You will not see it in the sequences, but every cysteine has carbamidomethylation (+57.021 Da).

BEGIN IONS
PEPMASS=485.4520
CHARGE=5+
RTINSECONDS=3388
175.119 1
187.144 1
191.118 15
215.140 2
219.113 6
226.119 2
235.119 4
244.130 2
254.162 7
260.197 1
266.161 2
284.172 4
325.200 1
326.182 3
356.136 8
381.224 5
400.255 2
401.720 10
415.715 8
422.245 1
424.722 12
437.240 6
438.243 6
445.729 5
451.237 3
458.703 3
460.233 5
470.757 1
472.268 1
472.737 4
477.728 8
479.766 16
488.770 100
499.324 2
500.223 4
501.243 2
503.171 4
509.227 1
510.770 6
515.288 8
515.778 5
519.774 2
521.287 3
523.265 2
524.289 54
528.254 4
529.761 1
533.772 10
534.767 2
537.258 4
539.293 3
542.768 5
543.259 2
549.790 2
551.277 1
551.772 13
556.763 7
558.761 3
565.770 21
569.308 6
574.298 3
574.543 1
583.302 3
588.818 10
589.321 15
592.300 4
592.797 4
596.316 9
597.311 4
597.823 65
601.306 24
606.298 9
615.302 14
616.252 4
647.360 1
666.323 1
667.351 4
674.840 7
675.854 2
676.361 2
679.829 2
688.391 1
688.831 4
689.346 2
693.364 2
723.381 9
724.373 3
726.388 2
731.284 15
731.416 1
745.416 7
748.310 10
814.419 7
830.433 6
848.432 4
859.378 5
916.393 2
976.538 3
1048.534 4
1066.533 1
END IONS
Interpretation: HW(+31.99)M(+15.99)LDKLTGVFAPRPSTGPHK (0.90)
PTMs: dioxidation on W2 and oxidation on M3 | Elemental formula: C109H167N31O30S | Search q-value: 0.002 | Source protein: Small ribosomal subunit protein eS4 (Rps4x, P62702) | Protein positions: 17-37 | Species: Mus musculus | Precursor neutral mass: 2422.224 Da
Peak identities: 488.770 = y9 2+ | 597.823 = y11 2+ | 524.289 = y10 2+ | 565.770 = b9 2+ | 479.766 = y9-H2O 2+ | 191.118 = y3 2+ | 731.284 = b5 | 589.321 = y11-H2O 2+ 13C | 615.302 = b10 2+ | 588.818 = y11-H2O 2+ | 723.381 = y7 | 596.316 = int PRPSTG | 606.298 = b10-H2O 2+ | 356.136 = b2 | 515.288 = y10-H2O 2+ | 477.728 = b7-H2O 2+ | 254.162 = int PR | 556.763 = b9-H2O 2+ | 219.113 = int FA | 438.243 = y4 | 515.778 = y10-NH3 2+ | 859.378 = b6 | 381.224 = y3 | 537.258 = b8 2+ | 503.171 = b3 | 616.252 = b4 | 235.119 = int PH | 284.172 = y2 | 528.254 = b8-H2O 2+ | 667.351 = y13-NH3 2+ | 688.831 = b11 2+ | 539.293 = y5 | 326.182 = y9 3+ | 976.538 = y9 | 521.287 = y5-H2O | 244.130 = int DK | 215.140 = int LT | 400.255 = int KLTG | 266.161 = y2-H2O | 679.829 = b11-H2O 2+ | 726.388 = y14 2+ | 1066.533 = b9-CH4SO | 325.200 = int APR | 472.268 = int FAPR | 647.360 = y12 2+ | 187.144 = int LT-CO

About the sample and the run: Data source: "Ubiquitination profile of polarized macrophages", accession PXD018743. Source organism: Mus musculus. Recorded for this sample: material: macrophages; treatment: lipopolysaccharide; extract: K-ε-GG ubiquitin remnant peptide enrichment. Proteins were digested with trypsin. Instrument: Q Exactive (fragmentation by HCD).